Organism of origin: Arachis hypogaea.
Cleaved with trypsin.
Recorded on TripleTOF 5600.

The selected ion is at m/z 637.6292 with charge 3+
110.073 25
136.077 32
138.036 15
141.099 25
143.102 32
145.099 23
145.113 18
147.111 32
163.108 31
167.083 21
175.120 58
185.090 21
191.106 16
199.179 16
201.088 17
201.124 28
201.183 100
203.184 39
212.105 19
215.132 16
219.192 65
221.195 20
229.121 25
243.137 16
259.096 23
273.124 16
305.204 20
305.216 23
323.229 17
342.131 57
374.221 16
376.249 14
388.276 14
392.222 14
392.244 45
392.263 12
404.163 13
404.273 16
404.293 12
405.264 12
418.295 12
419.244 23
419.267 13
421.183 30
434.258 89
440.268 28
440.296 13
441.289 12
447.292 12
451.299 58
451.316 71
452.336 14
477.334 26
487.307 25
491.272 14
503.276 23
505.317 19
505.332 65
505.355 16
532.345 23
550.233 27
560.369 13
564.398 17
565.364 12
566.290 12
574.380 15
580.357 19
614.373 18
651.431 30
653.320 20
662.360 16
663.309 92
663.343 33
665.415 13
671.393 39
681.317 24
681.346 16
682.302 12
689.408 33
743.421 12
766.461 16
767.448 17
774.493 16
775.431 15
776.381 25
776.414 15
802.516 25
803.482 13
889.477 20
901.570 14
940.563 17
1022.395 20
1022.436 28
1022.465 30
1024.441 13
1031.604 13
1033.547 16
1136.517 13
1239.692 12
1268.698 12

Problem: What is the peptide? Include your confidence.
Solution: (+304.21)-EC(+57.02)SPEDLLIEMDR
Confidence: high

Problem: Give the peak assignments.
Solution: 175.120 [y1] | 273.124 [y2-NH3] | 404.163 [y3-NH3] | 421.183 [y3] | 434.258 [b1] | 550.233 [y4] | 566.290 [a2] | 653.320 [a3] | 663.309 [y5] | 681.317 [b3] | 889.477 [y7] | 1022.436 [b6]